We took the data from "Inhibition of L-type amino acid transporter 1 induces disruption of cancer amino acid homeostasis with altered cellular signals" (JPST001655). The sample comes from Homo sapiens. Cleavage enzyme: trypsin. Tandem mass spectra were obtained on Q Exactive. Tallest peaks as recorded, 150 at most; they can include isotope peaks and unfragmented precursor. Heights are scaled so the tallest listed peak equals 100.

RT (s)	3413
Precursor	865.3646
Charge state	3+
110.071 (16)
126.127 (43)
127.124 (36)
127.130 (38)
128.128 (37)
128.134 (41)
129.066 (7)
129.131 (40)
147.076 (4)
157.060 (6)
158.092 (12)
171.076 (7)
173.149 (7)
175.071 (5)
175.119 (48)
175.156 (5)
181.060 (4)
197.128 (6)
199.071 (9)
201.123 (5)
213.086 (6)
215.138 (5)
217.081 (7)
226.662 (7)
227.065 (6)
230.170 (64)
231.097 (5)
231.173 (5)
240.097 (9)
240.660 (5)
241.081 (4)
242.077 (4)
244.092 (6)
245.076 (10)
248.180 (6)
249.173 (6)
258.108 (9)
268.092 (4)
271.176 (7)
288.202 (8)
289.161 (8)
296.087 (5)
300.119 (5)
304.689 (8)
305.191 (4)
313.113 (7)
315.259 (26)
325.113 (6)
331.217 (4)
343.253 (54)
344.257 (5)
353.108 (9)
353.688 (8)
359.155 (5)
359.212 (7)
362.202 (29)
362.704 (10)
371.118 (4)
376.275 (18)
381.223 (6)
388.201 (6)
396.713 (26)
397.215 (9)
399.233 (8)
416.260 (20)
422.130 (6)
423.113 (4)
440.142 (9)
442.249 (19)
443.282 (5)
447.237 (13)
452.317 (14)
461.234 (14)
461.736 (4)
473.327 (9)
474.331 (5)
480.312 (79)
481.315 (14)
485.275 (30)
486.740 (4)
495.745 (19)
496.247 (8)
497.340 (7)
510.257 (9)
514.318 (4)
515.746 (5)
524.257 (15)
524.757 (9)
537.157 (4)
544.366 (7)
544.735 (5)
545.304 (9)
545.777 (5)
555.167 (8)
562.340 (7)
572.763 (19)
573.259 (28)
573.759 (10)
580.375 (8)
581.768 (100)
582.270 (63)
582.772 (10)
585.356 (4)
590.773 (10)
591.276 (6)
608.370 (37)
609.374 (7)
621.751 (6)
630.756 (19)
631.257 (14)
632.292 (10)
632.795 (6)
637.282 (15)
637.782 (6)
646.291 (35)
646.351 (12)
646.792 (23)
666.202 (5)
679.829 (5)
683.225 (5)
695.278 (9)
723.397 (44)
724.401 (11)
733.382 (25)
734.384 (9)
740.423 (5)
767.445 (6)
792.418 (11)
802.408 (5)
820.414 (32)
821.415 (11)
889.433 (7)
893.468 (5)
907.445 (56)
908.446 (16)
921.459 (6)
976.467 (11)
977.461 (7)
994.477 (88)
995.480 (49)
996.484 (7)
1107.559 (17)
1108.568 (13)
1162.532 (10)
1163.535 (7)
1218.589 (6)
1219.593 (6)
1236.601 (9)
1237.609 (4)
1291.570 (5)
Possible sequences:
  [TMT6plex]-IHQDS[Phospho]ES[Phospho]GDELSSSSTEQIR: confident, 99%
Chemical formula: C95[13C]4H163N28[15N]O48P2
Calculated monoisotopic mass: 2593.0785 Da
Precursor error: -2.5 ppm
Observed mass: 2593.072 Da
Order not fixed by the main ion series: S5-D9
Fragment annotation:
m/z 175.12: y1
m/z 288.20: y2
m/z 416.26: y3
m/z 545.30: y4
m/z 646.35: y5
m/z 733.38: y6
m/z 820.41: y7
m/z 907.45: y8
m/z 994.48: y9
m/z 1107.56: y10
m/z 1236.60: y11
m/z 343.25: b1
m/z 480.31: b2
m/z 240.66: b2^2
m/z 608.37: b3
m/z 304.69: b3^2
m/z 723.40: b4
m/z 362.20: b4^2
m/z 158.09: y1-NH3
m/z 271.18: y2-NH3
m/z 399.23: y3-NH3
m/z 802.41: y7-H2O
m/z 889.43: y8-H2O
m/z 976.47: y9-H2O
m/z 1218.59: y11-H2O
m/z 353.69: b4-NH3^2
m/z 792.42: b5-H3PO4
m/z 396.71: b5-H3PO4^2
m/z 921.46: b6-H3PO4
m/z 461.23: b6-H3PO4^2
m/z 544.74: b7-H3PO4^2
m/z 630.76: b9-H3PO4^2
m/z 695.28: b10-H3PO4^2
m/z 315.26: a1
m/z 452.32: a2
m/z 580.38: a3
m/z 147.08: int. SS-CO
m/z 157.06: int. SS-H2O
m/z 175.07: int. SS
m/z 201.12: int. LS
m/z 213.09: int. TE-H2O
m/z 217.08: int. DE-CO
m/z 227.07: int. DE-H2O
m/z 231.10: int. TE
m/z 240.10: int. EQ-H2O
m/z 244.09: int. QD
m/z 245.08: int. DE
m/z 258.11: int. EQ
m/z 359.16: int. TEQ
m/z 110.07: imm(H)
m/z 230.17: tag ion
m/z 126.13: reporter ion
m/z 127.12: reporter ion
m/z 127.13: reporter ion
m/z 128.13: reporter ion
m/z 128.13: reporter ion
m/z 129.13: reporter ion
m/z 231.17: tag ion+i
m/z 305.19: b3^2+i
m/z 344.26: b1+i
m/z 362.70: b4^2+i
m/z 397.22: b5-H3PO4^2+i
m/z 461.74: b6-H3PO4^2+i
m/z 481.32: b2+i
m/z 609.37: b3+i
m/z 631.26: b9-H3PO4^2+i
m/z 724.40: b4+i
m/z 734.38: y6+i
m/z 821.42: y7+i
m/z 908.45: y8+i
m/z 995.48: y9+i
m/z 996.48: y9+2i
m/z 1108.57: y10+i
m/z 1219.59: y11-H2O+i
m/z 1237.61: y11+i